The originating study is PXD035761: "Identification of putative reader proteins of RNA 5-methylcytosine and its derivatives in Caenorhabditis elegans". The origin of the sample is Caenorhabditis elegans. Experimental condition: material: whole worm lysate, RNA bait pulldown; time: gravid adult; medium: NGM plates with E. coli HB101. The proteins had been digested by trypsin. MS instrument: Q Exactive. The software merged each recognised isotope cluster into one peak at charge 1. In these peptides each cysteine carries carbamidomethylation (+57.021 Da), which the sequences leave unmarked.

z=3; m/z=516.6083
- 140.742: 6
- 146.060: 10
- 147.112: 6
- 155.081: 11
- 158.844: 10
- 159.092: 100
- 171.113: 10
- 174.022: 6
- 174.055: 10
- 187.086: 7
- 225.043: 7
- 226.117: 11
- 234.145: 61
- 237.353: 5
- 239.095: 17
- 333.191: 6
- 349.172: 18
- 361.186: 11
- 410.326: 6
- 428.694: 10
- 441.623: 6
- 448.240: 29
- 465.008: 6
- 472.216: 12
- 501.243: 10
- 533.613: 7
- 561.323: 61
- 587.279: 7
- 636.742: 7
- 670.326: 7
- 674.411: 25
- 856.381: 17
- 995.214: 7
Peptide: PTPGAYTWILVDSK (very high, 99%)
Modified residues: none
Calculated mass: 1546.8031 Da
Intensity explained: 65%
Bonds covered: 7 of 13
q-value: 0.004
Protein match: Candidate secreted effector protein (y62h9a.3, Q9XWT5)
Protein positions: 140-153
Species: Caenorhabditis elegans
Neutral mass: 1546.803 Da
Cleavage: one end was not made by the enzyme
Peak assignments:
147.112	y(1)
155.081	internal PG
159.092	immonium W
171.113	a(2)
226.117	internal PGA
234.145	y(2)
349.172	y(3)
448.240	y(4)
561.323	y(5)
587.279	b(6)
670.326	b(7)-H2O
674.411	y(6)